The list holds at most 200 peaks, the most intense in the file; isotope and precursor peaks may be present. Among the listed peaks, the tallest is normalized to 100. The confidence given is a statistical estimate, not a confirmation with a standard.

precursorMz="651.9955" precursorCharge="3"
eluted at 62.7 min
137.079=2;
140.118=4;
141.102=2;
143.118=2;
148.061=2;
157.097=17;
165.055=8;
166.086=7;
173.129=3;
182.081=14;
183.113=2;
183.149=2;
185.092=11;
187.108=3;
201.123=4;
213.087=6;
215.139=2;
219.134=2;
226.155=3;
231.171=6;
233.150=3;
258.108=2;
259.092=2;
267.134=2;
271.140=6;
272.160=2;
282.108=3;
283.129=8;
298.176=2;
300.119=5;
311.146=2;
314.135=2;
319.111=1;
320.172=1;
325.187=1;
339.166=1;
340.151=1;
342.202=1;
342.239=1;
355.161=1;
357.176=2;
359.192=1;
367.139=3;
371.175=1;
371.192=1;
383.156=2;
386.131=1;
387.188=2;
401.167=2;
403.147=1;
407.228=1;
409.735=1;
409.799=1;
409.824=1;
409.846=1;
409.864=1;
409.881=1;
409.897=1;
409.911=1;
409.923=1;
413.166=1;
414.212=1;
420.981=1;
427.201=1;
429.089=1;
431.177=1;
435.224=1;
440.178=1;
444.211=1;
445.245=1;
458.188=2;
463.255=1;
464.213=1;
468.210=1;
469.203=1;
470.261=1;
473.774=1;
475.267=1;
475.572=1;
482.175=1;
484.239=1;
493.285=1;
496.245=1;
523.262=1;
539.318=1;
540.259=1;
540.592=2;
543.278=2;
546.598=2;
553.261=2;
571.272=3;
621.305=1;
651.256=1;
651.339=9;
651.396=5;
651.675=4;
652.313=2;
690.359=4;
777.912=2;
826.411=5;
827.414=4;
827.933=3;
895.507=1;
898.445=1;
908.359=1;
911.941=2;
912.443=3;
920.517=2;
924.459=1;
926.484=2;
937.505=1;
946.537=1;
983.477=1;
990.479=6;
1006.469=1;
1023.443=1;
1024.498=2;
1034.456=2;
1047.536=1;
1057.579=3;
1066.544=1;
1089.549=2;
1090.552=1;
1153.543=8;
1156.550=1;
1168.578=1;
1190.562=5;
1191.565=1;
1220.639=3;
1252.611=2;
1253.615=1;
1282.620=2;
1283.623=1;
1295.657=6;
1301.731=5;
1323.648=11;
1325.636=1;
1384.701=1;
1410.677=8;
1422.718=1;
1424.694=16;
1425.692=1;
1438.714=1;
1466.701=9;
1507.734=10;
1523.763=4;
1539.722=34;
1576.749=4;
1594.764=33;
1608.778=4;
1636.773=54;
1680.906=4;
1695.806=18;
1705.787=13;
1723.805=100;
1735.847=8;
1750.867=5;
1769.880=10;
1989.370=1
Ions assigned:
m/z 1723.81: b14
m/z 1594.76: b13
m/z 1695.81: a14
m/z 157.10: a2
m/z 1705.79: b14-H2O
m/z 185.09: b2
m/z 1769.88: y14
m/z 1466.70: b12
m/z 231.17: y2
m/z 213.09: internal PD
m/z 300.12: b3
m/z 1190.56: b10
m/z 1576.75: b13-H2O
m/z 282.11: b3-H2O
m/z 912.44: b15++ M+1
m/z 1220.64: y9
m/z 1057.58: y8
m/z 827.93: y13++
m/z 571.27: b6
m/z 401.17: b4
m/z 258.11: internal QE
m/z 272.16: internal TGL
m/z 543.28: a6
m/z 920.52: y7
m/z 357.18: internal QEV
m/z 911.94: b15++
m/z 553.26: b6-H2O
m/z 314.14: internal PDT
m/z 383.16: b4-H2O
m/z 1034.46: b9
m/z 458.19: b5
m/z 387.19: internal DTGL
m/z 470.26: y4-H2O
m/z 1006.47: a9
m/z 484.24: internal PDTGL
m/z 371.19: internal LQE
m/z 1438.71: a12
m/z 342.20: y3-H2O
m/z 339.17: internal QEV-H2O
m/z 320.17: internal RY
m/z 440.18: b5-H2O
m/z 435.22: internal TGLY
m/z 1191.57: b10 M+1
Proposed peptide: SPDTGLYYHRYLQEVI [secure]
Elemental formula: C90H132N22O27 | Mass error: +0.7 ppm | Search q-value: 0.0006 | Protein match: Nucleobindin-1 (NUCB1, Q02818) | Taxon: Homo sapiens | Measured neutral mass: 1952.965 Da | Order not fixed by the main ion series: S1-P2, Y11-L12

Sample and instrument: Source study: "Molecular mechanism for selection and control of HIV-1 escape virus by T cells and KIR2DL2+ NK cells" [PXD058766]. Organisms in this study: Homo sapiens and Human immunodeficiency virus 1. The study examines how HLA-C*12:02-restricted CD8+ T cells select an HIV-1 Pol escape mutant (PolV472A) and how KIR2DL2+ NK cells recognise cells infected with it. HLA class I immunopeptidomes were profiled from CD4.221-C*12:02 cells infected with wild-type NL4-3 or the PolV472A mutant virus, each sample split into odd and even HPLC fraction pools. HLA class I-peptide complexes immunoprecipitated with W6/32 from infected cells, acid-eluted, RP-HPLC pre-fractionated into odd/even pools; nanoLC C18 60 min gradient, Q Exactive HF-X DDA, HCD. Experimental condition: strain: CD4.221-C*12:02; material: B lymphoblastoid cells; treatment: HIV-1 NL4-3 PolV472A infection; genotype: virus Pol V472A mutant; time: 3 days post infection; extract: HLA class I peptides (W6/32 immunoprecipitation); fraction: even fraction pool. Data were acquired on peptides that had not been treated with a protease.